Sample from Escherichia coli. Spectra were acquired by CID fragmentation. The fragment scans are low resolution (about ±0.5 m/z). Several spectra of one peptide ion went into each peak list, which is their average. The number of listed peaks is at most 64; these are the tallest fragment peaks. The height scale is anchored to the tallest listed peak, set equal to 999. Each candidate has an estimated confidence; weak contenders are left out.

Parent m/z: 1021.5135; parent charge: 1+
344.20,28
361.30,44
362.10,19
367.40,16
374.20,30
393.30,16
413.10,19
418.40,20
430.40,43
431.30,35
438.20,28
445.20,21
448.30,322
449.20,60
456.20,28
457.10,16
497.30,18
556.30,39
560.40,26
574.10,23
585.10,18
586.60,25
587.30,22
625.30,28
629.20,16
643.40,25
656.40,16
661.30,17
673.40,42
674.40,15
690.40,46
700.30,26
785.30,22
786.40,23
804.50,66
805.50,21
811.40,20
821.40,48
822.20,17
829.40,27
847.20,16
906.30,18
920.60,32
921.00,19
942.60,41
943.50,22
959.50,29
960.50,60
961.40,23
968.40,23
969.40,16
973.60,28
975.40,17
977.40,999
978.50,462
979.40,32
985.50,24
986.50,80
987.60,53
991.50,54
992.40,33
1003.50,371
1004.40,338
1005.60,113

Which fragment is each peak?
- y3, 448.30
- y3+i, 449.20
- b6-H2O, 643.40
- precursor-H2O, 1003.50

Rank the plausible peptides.
TVMLESWR (high, 99%)

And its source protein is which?
NADH-quinone oxidoreductase subunit G (nuoG, P33602), residues 643 to 650.

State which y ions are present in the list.
y3.

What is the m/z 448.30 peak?
The peak at m/z 448.30 is y3: the last 3 residues (SWR), charge 1+.